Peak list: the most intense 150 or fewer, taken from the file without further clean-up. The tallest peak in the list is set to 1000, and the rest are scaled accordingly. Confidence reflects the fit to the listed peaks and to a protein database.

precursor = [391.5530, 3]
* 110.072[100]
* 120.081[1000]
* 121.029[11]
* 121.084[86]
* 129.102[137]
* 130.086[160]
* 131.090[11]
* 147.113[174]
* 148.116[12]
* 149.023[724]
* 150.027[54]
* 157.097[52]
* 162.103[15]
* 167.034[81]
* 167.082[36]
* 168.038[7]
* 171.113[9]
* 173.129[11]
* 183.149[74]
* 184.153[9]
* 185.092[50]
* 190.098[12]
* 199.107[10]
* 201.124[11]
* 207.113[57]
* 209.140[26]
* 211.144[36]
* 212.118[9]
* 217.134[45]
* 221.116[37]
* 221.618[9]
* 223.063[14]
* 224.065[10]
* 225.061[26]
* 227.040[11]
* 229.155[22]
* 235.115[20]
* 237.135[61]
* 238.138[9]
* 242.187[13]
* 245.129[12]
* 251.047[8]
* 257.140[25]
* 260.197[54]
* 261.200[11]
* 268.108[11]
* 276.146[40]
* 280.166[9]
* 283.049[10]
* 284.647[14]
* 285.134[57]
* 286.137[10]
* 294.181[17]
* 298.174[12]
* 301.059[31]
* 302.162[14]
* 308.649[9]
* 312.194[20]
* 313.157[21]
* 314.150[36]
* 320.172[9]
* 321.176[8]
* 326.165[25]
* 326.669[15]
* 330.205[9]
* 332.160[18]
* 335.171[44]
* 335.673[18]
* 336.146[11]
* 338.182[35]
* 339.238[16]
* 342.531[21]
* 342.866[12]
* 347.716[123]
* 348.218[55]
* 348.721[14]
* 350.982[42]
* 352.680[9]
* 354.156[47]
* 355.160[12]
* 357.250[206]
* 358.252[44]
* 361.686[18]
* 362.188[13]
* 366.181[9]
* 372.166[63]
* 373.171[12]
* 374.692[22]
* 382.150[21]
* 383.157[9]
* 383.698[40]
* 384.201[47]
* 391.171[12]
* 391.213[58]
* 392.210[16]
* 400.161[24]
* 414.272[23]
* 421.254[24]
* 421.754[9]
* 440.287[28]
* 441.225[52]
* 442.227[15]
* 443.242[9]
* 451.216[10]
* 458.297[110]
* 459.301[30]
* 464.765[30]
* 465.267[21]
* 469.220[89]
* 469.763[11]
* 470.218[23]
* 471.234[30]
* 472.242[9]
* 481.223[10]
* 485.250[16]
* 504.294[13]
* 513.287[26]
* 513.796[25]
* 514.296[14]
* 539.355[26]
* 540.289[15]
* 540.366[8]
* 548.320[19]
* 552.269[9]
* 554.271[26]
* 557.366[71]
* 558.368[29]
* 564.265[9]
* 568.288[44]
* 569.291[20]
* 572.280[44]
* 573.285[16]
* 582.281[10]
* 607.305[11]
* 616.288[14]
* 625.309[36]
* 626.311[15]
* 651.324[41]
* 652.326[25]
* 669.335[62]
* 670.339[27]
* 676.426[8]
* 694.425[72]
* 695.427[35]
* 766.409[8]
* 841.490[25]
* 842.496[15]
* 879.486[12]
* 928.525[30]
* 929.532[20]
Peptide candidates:
1. FPSFHVTPLK	firm
Precursor mass error: -1.5 ppm | From protein: Transcription factor E2F8 (E2F8, A0AVK6) | Order not fixed by the main ion series: none
Annotated peaks: 147.113 y(1)+ | 260.197 y(2)+ | 357.250 y(3)+ | 458.297 y(4)+ | 557.366 y(5)+ | 694.425 y(6)+ | 347.716 y(6)++ | 841.490 y(7)+ | 421.254 y(7)++ | 928.525 y(8)+ | 464.765 y(8)++ | 342.531 y(9)+++ | 245.129 b(2)+ | 332.160 b(3)+ | 616.288 b(5)+ | 308.649 b(5)++ | 129.102 y(1)-H2O+ | 130.086 y(1)-NH3+ | 242.187 y(2)-H2O+ | 339.238 y(3)-H2O+ | 440.287 y(4)-H2O+ | 539.355 y(5)-H2O+ | 314.150 b(3)-H2O+ | 217.134 a(2)+ | 157.097 PS-CO internal | 167.082 PS-H2O internal | 171.113 TP-CO internal | 173.129 VT-CO internal | 183.149 PL-CO internal | 185.092 PS internal | 199.107 TP internal | 201.124 VT internal | 209.140 HV-CO internal | 211.144 PL internal | 237.135 HV internal | 257.140 FH-CO internal | 280.166 VTP-H2O internal | 285.134 FH internal | 294.181 TPL-H2O internal | 298.174 VTP internal | 312.194 TPL internal | 320.172 HVT-H2O internal | 338.182 HVT internal | 354.156 SFH-H2O internal | 372.166 SFH internal | 384.201 FHV internal | 469.220 PSFH internal | 471.234 SFHV internal | 485.250 FHVT internal | 568.288 PSFHV internal | 669.335 PSFHVT internal | 110.072 Imm-H | 120.081 Imm-F | 121.084 Imm-F 13C | 131.090 y(1)-NH3+ 13C | 148.116 y(1)+ 13C | 184.153 PL-CO internal 13C | 238.138 HV internal 13C | 261.200 y(2)+ 13C | 286.137 FH internal 13C | 342.866 y(9)+++ 13C | 348.218 y(6)++ 13C | 348.721 y(6)++ 13C2 | 355.160 SFH-H2O internal 13C | 358.252 y(3)+ 13C | 373.171 SFH internal 13C | 421.754 y(7)++ 13C | 459.301 y(4)+ 13C | 465.267 y(8)++ 13C | 470.218 PSFH internal 13C | 472.242 SFHV internal 13C | 558.368 y(5)+ 13C | 569.291 PSFHV internal 13C | 670.339 PSFHVT internal 13C | 695.427 y(6)+ 13C | 842.496 y(7)+ 13C | 929.532 y(8)+ 13C

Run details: The sample was taken from Homo sapiens. Fragmentation by HCD.